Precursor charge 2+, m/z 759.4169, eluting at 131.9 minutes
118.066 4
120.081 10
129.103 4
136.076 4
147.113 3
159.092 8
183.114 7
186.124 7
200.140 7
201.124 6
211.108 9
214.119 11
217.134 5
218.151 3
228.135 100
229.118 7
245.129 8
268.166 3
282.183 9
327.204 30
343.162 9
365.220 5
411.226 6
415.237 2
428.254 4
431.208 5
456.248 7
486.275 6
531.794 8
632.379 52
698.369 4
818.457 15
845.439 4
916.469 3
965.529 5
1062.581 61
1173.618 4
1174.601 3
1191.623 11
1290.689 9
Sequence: INVEPFWPGLFAK
Conf.: 99%
Mods: none
Chemical formula: C76H108N16O17
Explained intensity: 92%
Bond coverage: 9 of 12
Source protein: Large ribosomal subunit protein P1 (NEMVEDRAFT_v1g186829, A7S837)
Residues: 37-49
Precursor neutral mass: 1516.819 Da
Fragment annotation: 120.081 = Imm-F; 129.103 = y1-H2O; 147.113 = y1; 159.092 = Imm-W; 186.124 = internal NV-CO; 200.140 = a2; 201.124 = y2-NH3; 211.108 = b2-NH3; 214.119 = internal NV; 217.134 = internal PF-CO; 218.151 = y2; 228.135 = b2; 229.118 = internal VE; 245.129 = internal PF; 268.166 = internal PGL; 327.204 = b3; 343.162 = internal NVE; 365.220 = y3; 415.237 = internal PGLF; 428.254 = a4; 431.208 = internal PFW; 456.248 = b4; 486.275 = internal PGLFA; 531.794 = y9 2+; 632.379 = y6; 698.369 = internal PFWPGL; 818.457 = y7; 965.529 = y8; 1062.581 = y9; 1173.618 = y10-H2O; 1174.601 = y10-NH3; 1191.623 = y10; 1290.689 = y11

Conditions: The sample was taken from Nematostella vectensis. Conditions of this sample: material: whole polyps (3 females pooled); strain: North Carolina population; treatment: control (20 °C, normal conditions). For digestion, trypsin was used. Measured on Q Exactive (HCD).